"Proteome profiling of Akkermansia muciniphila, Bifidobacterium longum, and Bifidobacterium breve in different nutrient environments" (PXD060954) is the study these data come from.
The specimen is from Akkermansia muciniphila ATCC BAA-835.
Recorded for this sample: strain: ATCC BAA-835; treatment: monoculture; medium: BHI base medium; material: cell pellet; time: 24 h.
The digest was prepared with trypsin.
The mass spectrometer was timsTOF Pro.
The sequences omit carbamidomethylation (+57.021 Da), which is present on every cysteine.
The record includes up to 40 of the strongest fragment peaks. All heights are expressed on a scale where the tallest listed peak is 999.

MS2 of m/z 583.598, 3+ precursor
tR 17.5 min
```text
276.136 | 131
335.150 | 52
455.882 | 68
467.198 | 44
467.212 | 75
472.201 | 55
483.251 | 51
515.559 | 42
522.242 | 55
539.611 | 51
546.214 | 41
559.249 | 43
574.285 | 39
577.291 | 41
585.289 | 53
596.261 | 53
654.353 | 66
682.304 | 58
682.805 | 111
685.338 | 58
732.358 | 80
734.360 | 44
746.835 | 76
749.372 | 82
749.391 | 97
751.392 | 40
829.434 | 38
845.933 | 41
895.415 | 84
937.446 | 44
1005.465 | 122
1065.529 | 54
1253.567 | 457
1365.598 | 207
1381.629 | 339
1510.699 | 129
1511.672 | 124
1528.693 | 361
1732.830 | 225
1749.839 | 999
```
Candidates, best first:
1. GYFQTEQYFLHCR | 99%
PTMs: only the fixed ones
Formula: C80H109N21O22S
Calculated monoisotopic mass: 1747.7777 Da
Protein: Glycosyl transferase family 11 (Amuc_0942, B2UQN9)
Neutral mass: 1747.772 Da
Order taken from the database: G1-Y2, T5-Q7, C12-R13
Fragment matches:
335.150,y2
472.201,y3
585.289,y4
682.304,y10-H2O++
682.805,y10-NH3++
732.358,y5
895.415,y6
1253.567,y9
1381.629,y10
1510.699,y11-H2O
1511.672,y11-NH3
1528.693,y11